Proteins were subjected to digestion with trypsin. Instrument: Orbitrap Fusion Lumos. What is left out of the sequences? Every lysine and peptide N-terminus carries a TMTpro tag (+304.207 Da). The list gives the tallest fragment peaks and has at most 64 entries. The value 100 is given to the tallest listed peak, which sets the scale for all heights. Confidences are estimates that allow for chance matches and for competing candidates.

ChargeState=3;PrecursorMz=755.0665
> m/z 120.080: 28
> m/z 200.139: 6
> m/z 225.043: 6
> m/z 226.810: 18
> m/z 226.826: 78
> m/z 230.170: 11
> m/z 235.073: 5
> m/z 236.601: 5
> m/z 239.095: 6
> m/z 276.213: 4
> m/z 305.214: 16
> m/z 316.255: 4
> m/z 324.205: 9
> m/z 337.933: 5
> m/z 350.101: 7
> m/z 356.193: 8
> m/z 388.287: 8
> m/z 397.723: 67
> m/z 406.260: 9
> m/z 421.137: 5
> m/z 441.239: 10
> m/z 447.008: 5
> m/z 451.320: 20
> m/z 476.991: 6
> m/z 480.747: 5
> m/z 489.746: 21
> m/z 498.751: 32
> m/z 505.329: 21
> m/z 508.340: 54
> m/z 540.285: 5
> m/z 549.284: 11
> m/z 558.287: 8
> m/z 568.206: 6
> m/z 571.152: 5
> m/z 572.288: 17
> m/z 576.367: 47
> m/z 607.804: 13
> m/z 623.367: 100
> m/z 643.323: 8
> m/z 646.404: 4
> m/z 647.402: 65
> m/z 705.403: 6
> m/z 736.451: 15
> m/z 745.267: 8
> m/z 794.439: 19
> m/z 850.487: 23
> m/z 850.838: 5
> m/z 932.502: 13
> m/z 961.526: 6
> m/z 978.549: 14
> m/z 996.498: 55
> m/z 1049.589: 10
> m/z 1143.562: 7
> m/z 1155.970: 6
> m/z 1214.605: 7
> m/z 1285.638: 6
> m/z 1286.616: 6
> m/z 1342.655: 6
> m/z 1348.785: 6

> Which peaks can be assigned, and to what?
451.320 is y1 | 508.340 is y2 | 623.367 is y3 | 736.451 is y4 | 850.487 is y5 | 978.549 is y7 | 1049.589 is y8 | 406.260 is b1 | 505.329 is b2 | 576.367 is b3 | 647.402 is b4 | 794.439 is b5 | 996.498 is b7 | 1143.562 is b8 | 1214.605 is b9 | 1285.638 is b10 | 1342.655 is b11 | 961.526 is y7-NH3 | 932.502 is b7-CH4SO | 235.073 is internal M(+15.99)S | 350.101 is internal M(+15.99)SD | 356.193 is internal GANI | 421.137 is internal AM(+15.99)SD | 120.080 is imm(F) | 305.214 is intact tag

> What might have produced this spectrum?
TVAAM(+15.99)SDFAAGANIDGK, 0.99

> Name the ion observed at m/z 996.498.
m/z: 996.498 | Ion: b7 | Description: the first 7 residues (TVAAMSD), charge 1+

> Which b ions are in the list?
b1, b2, b3, b4, b5, b7, b8, b9, b10 and b11.

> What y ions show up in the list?
y1, y2, y3, y4, y5, y7 and y8.